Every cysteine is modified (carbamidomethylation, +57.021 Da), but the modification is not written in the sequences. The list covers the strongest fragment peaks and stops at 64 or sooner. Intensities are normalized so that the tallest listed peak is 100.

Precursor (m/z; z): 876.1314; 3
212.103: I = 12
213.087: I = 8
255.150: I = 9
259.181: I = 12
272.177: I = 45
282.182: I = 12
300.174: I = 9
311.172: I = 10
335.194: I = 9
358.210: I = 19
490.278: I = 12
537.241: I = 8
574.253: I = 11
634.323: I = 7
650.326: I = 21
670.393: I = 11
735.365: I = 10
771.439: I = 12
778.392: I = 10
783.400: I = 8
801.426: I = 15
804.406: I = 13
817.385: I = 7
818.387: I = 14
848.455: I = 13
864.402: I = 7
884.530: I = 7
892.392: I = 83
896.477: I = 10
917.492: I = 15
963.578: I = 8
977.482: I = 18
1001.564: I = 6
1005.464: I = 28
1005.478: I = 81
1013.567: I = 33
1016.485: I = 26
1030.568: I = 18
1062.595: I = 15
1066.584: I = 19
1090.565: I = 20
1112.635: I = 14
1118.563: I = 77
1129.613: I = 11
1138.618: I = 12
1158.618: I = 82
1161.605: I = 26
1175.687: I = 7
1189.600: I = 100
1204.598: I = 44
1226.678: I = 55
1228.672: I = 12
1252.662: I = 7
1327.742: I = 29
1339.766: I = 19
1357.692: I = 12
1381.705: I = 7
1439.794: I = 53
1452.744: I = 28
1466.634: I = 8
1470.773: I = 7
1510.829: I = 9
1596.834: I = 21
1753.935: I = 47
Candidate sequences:
1. HNAVDIPGLLPDGTPSELTVNPTLR - 0.90
Formula: C115H188N32O38 | Calculated monoisotopic mass: 2625.3762 Da | Share of listed intensity explained: 15% | Cleavages seen: 8 of 24 | Species: Streptomyces rimosus | Observed mass: 2625.372 Da | Order not shown by the fragments: H1-D5, P7-G8, P11-G13, S16-R25
Peak assignments:
212.103: I = 12 "?"
213.087: I = 8 "?"
255.150: I = 9 "?"
259.181: I = 12 "?"
272.177: I = 45 "?"
282.182: I = 12 "?"
300.174: I = 9 "?"
311.172: I = 10 "?"
335.194: I = 9 "?"
358.210: I = 19 "?"
490.278: I = 12 "?"
537.241: I = 8 "b5"
574.253: I = 11 "?"
634.323: I = 7 "?"
650.326: I = 21 "b6"
670.393: I = 11 "?"
735.365: I = 10 "?"
771.439: I = 12 "?"
778.392: I = 10 "?"
783.400: I = 8 "?"
801.426: I = 15 "?"
804.406: I = 13 "b8"
817.385: I = 7 "?"
818.387: I = 14 "?"
848.455: I = 13 "?"
864.402: I = 7 "?"
884.530: I = 7 "?"
892.392: I = 83 "?"
896.477: I = 10 "?"
917.492: I = 15 "b9"
963.578: I = 8 "?"
977.482: I = 18 "?"
1001.564: I = 6 "?"
1005.464: I = 28 "?"
1005.478: I = 81 "?"
1013.567: I = 33 "?"
1016.485: I = 26 "?"
1030.568: I = 18 "b10"
1062.595: I = 15 "?"
1066.584: I = 19 "?"
1090.565: I = 20 "?"
1112.635: I = 14 "?"
1118.563: I = 77 "?"
1129.613: I = 11 "y10"
1138.618: I = 12 "?"
1158.618: I = 82 "?"
1161.605: I = 26 "b23-NH3^2+"
1175.687: I = 7 "?"
1189.600: I = 100 "?"
1204.598: I = 44 "?"
1226.678: I = 55 "y11"
1228.672: I = 12 "?"
1252.662: I = 7 "?"
1327.742: I = 29 "y12"
1339.766: I = 19 "?"
1357.692: I = 12 "?"
1381.705: I = 7 "?"
1439.794: I = 53 "?"
1452.744: I = 28 "?"
1466.634: I = 8 "?"
1470.773: I = 7 "?"
1510.829: I = 9 "?"
1596.834: I = 21 "y15"
1753.935: I = 47 "?"

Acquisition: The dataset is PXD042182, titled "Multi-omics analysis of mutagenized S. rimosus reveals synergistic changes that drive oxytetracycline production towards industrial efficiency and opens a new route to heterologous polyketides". The sample analysed here came from Streptomyces rimosus subsp. rimosus. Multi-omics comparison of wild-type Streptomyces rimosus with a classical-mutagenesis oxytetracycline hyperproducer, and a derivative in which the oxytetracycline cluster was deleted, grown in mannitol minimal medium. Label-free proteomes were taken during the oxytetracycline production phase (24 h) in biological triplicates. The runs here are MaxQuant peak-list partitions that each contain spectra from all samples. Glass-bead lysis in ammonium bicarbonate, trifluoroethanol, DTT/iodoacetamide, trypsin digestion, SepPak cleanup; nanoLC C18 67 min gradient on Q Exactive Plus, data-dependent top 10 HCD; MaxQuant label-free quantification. Sample conditions: material: cells. The digestion used trypsin. Fragments with a clear isotope pattern were recalculated as singly charged ions.